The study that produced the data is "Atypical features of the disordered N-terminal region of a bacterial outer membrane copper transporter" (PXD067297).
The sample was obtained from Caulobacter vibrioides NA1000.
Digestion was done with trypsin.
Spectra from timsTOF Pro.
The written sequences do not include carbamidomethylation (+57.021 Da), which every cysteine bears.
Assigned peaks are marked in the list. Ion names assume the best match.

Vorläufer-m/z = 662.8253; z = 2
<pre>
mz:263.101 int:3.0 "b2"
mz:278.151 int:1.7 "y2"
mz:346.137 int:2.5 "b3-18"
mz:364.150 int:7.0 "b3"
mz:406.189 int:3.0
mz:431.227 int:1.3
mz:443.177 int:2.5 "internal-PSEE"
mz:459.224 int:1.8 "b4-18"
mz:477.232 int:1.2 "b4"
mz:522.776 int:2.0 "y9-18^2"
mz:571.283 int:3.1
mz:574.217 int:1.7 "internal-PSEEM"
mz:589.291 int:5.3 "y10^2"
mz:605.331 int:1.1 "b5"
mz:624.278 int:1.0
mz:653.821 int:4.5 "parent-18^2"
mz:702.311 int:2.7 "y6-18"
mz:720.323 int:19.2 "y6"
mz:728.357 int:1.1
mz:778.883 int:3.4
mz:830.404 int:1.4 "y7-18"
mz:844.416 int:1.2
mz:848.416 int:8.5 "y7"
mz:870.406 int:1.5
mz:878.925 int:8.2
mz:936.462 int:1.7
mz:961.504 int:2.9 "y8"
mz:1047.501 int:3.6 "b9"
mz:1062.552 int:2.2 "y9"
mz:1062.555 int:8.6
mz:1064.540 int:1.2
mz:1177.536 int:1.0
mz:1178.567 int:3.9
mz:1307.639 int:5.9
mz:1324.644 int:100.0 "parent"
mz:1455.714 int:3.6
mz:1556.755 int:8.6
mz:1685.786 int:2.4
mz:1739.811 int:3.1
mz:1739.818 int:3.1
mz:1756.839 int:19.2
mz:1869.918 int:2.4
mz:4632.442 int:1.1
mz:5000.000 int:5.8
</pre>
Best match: FDTIKPSEEMK
Match confidence: 99%
Modified residues: none | Theoretical neutral mass: 1323.6381 Da | Share of listed intensity explained: 65% | Backbone bonds with an ion: 6 of 10 | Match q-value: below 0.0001 | Organism: Caulobacter vibrioides | Neutral mass: 1323.636 Da
Probably co-isolated: IIAETGAGQHGVATATVCAR (3+), giving 406.189: y3, 1455.714: y15, 1556.755: y16, 1756.839: y18, 1869.918: y19